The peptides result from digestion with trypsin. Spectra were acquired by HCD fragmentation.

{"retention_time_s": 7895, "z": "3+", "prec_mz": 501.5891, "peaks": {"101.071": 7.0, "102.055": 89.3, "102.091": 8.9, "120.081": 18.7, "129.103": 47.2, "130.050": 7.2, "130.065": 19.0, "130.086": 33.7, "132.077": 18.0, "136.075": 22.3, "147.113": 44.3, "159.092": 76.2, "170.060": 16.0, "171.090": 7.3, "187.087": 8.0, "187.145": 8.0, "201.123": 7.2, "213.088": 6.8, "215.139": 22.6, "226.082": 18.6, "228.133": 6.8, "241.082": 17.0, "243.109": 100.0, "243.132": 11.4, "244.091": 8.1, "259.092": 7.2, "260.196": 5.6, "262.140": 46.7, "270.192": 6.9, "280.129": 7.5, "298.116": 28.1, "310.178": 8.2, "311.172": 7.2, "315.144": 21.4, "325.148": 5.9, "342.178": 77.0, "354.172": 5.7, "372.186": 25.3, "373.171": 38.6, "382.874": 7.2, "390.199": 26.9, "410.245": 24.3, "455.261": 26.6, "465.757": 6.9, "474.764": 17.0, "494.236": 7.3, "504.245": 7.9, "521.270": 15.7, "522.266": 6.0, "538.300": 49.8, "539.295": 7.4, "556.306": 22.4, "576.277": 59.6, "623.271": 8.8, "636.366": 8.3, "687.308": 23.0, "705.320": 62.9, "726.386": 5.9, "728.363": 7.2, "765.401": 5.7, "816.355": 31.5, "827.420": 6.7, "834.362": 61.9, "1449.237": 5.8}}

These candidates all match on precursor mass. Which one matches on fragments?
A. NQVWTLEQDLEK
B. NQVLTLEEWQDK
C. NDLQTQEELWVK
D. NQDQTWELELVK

Candidate B, NQVLTLEEWQDK.

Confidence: 99%
Peak annotations:
y1+	147.113
y2+	262.140
y3+	390.199
y4+	576.277
y5+	705.320
y6+	834.362
b2+	243.109
b3+	342.178
b4+	455.261
b5+	556.306
y1-H2O+	129.103
y1-NH3+	130.086
y3-H2O+	372.186
y3-NH3+	373.171
y3-NH3++	187.087
y4-NH3++	280.129
y5-H2O+	687.308
y6-H2O+	816.355
b2-NH3+	226.082
b3-NH3+	325.148
b5-H2O+	538.300
int. LT-CO	187.145
int. LT	215.139
int. QV	228.133
int. EE-H2O	241.082
int. LE	243.132
int. QD	244.091
int. EE	259.092
int. WQ	315.144
imm(Q)	101.071
imm(E)	102.055
imm(W)	159.092